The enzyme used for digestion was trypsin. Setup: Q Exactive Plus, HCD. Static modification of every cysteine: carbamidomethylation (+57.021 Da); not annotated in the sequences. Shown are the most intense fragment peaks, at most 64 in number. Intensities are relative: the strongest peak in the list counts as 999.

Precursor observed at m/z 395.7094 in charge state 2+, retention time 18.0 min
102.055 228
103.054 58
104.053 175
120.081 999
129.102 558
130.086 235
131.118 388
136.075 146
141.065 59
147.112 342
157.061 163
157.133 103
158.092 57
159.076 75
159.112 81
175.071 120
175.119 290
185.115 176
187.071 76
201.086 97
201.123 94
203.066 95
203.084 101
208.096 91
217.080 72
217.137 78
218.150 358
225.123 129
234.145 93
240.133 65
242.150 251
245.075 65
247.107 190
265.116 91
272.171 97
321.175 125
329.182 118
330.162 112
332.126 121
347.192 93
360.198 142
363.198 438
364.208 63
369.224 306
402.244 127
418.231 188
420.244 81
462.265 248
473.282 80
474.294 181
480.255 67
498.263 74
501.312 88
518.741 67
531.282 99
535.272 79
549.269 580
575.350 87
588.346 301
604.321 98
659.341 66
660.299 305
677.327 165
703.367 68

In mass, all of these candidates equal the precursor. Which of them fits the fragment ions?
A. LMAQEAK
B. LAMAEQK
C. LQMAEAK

Selected: C, LQMAEAK.

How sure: 99%
Assigned peaks:
y5+: 549.269
y1-H2O+: 129.102
y2+: 218.150
y1+: 147.112
y6-NH3+: 660.299
b2+: 242.150
y1-NH3+: 130.086
E immonium: 102.055
y4+: 418.231
M immonium: 104.053
y6+: 677.327
b2-NH3+: 225.123
MAE internal: 332.126
y3-H2O+: 329.182
y3-NH3+: 330.162
y2-NH3+: 201.123
y3+: 347.192